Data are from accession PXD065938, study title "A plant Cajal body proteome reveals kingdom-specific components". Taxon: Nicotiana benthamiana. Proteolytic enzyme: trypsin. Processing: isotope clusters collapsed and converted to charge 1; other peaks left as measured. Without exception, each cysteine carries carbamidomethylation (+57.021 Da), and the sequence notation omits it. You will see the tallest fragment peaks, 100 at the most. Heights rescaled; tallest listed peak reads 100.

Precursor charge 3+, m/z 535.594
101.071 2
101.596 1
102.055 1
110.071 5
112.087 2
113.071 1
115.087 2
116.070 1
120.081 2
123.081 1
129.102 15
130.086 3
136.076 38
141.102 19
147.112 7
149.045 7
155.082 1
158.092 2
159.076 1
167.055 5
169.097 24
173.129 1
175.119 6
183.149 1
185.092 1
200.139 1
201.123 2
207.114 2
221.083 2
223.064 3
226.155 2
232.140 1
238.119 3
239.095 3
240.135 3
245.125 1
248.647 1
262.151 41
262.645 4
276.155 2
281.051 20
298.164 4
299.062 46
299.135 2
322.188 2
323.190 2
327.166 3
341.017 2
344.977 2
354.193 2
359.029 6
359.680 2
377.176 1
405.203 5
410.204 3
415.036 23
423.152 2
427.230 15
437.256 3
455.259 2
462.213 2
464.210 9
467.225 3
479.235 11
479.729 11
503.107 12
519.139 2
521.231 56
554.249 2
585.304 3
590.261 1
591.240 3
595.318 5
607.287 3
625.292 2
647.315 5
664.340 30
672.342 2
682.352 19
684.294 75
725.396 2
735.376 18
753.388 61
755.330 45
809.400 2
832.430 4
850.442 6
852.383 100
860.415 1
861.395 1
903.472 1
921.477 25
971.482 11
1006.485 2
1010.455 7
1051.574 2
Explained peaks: [(175.119, "y1"), (262.151, "y2"), (377.176, "y3"), (464.210, "y4"), (521.231, "y5"), (684.294, "y6"), (755.330, "y7"), (852.383, "y8"), (462.213, "y9²⁺"), (1010.455, "y10"), (226.155, "b2"), (427.230, "b4"), (262.645, "b5²⁺"), (595.318, "b6"), (298.164, "b6²⁺"), (682.352, "b7"), (753.388, "b8"), (850.442, "b9"), (921.477, "b10"), (158.092, "y1-NH3"), (245.125, "y2-NH3"), (410.204, "b4-NH3"), (664.340, "b7-H2O"), (735.376, "b8-H2O"), (832.430, "b9-H2O"), (903.472, "b10-H2O"), (725.396, "a8"), (141.102, "int(PA-CO)"), (159.076, "int(AS)"), (169.097, "int(PA)"), (185.092, "int(PS)"), (240.135, "int(APA)"), (299.135, "int(PSN)"), (327.166, "int(PASA)"), (423.152, "int(YGSD)"), (467.225, "int(PSNPA)"), (591.240, "int(PAYGSD)"), (112.087, "immonium R-NH3"), (136.076, "immonium Y")]
Likeliest peptide: KPSNPASAPAYGSDSR
Assignment confidence: 99%
PTMs: none
Bonds covered: 13 of 15
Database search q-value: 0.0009
Stretches of unproven order: K1-P2, S3-N4